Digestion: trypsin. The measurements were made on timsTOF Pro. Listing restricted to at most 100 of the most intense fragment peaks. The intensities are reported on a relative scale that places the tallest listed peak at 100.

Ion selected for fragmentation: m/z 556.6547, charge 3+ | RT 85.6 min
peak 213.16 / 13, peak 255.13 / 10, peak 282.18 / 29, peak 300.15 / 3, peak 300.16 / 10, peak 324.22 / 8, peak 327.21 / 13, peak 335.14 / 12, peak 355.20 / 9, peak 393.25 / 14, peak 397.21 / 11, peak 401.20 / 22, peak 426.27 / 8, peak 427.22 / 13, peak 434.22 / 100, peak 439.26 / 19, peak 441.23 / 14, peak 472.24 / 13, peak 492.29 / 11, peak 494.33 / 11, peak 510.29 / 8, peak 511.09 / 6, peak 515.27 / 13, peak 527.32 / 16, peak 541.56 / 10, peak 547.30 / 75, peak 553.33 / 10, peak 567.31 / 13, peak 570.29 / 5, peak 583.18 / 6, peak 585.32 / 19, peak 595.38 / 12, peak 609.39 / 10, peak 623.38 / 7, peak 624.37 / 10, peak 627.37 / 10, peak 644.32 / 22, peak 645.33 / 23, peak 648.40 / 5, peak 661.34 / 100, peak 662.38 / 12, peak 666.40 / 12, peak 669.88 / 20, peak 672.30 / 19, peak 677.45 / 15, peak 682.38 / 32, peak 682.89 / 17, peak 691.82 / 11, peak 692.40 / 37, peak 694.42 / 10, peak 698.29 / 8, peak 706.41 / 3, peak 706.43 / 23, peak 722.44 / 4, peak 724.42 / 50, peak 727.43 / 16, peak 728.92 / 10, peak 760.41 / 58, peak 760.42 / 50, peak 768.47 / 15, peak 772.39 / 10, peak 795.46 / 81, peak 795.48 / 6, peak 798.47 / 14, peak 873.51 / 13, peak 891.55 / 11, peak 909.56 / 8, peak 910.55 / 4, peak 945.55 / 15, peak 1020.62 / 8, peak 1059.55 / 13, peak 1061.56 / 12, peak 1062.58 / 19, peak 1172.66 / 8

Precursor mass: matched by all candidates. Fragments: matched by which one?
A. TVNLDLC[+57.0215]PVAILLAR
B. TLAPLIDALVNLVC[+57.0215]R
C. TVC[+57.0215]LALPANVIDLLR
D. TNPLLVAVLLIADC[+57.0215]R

The answer is TLAPLIDALVNLVC[+57.0215]R, option B. b and y ions that find a matching peak: 0 for A, 12 for B, 0 for C and 1 for D.

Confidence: 0.99
Peaks accounted for:
ion	m/z
int LV	213.16
int LAP	282.18
int PLI	324.22
y2	335.14
int VNLV	426.27
y3	434.22
int PLID	439.26
y4	547.30
b6	609.39
int PLIDAL	623.38
y5-NH3	644.32
y5	661.34
y12-H2O^2	682.89
b7-H2O	706.41
b7	724.42
y13^2	727.43
y6	760.42
b8	795.46
y7	873.51
y9	1059.55
y10	1172.66